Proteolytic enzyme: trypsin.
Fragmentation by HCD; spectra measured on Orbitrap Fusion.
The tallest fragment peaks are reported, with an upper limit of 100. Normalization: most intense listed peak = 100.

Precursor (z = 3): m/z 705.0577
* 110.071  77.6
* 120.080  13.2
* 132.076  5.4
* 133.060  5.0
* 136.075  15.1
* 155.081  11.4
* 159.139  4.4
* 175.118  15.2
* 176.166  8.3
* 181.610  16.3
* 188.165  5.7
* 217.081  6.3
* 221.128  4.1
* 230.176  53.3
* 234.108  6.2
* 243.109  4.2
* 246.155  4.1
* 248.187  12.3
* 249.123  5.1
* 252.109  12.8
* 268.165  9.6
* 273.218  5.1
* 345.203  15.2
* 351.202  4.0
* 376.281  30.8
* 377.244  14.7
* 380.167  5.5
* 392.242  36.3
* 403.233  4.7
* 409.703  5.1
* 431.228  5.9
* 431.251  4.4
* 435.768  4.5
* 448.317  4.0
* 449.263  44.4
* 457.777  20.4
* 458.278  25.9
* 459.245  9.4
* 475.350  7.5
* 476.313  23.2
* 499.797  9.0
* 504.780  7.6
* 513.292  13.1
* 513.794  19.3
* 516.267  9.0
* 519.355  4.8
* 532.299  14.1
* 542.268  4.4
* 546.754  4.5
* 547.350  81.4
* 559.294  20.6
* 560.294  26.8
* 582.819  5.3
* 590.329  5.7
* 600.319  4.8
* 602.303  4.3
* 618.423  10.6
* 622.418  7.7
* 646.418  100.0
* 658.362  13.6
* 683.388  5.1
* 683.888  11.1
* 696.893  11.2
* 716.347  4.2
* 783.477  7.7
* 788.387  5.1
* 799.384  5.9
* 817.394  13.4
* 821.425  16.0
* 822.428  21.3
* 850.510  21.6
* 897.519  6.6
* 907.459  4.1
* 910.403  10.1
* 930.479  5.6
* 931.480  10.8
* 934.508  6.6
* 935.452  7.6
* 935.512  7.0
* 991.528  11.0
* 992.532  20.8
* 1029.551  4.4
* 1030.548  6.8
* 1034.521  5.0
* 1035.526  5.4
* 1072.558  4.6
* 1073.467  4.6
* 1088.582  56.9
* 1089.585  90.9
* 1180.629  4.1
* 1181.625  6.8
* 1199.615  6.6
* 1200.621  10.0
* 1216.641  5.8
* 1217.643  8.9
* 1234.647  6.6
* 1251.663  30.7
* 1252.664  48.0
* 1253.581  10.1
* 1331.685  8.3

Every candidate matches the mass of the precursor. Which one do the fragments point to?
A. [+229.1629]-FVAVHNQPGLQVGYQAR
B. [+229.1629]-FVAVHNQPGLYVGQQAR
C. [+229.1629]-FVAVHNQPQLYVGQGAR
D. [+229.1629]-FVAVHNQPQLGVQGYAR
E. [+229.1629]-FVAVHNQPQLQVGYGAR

B. Matches (b and y ions) = 17 for A, 19 for B, 16 for C, 15 for D and 15 for E.

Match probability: 0.99
Marked peaks: 646.418 b4, 547.350 b3, 110.071 imm(H), 1088.582 y10, 449.263 b6 2+, 392.242 b5 2+, 476.313 b2, 559.294 y5, 821.425 y7, 175.118 y1, 136.075 imm(Y), 377.244 b1, 658.362 y6, 120.080 imm(F), 513.292 b7 2+, 252.109 HN internal, 155.081 PG internal, 991.528 y9, 618.423 a4, 268.165 PGL internal, 459.245 y8-NH3 2+, 783.477 b5, 504.780 b7-NH3 2+, 935.512 y8 13C, 897.519 b6, 934.508 y8, 1199.615 y11-NH3, 431.228 PGLY internal, 1216.641 y11, 590.329 b9 2+, 380.167 HNQ internal, 519.355 a3, 600.319 y11-NH3 2+, 542.268 y5-NH3, 243.109 NQ internal, 246.155 y2, 448.317 a2